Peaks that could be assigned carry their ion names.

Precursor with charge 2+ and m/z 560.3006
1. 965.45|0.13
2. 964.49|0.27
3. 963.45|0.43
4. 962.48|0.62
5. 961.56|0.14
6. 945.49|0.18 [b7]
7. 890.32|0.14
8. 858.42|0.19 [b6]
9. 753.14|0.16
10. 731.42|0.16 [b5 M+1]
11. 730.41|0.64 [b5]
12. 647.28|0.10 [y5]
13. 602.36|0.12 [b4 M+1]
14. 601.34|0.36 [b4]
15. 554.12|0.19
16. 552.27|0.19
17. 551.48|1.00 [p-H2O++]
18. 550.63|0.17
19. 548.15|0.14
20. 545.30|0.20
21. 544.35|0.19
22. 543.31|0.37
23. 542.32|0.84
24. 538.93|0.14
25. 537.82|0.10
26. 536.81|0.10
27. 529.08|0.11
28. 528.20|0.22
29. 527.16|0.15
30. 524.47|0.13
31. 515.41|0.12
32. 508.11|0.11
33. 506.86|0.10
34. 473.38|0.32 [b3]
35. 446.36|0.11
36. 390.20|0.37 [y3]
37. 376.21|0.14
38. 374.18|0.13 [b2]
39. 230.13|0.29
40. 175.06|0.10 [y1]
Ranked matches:
1. [TMT6plex]-GSVQEQSR - confident, 98%
Modifications: a TMT 6/10/11-plex tag on the N-terminus
Chemical formula: C42[13C]4H79N14[15N]O17
Theoretical neutral mass: 1118.5883 Da
Precursor mass error: -1.5 ppm
Bonds covered: 6 of 7
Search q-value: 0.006
Protein: Filaggrin (FLG, P20930)
Position in protein: 3241-3248
Species: Homo sapiens
Observed mass: 1118.587 Da

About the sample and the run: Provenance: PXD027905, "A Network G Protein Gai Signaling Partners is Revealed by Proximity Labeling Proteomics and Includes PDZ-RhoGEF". Source species: Homo sapiens. The enzyme used for digestion was trypsin. The measurements used Orbitrap Fusion as the mass spectrometer and CID for fragmentation. Fragment masses are of low resolution, good to about 0.5 m/z.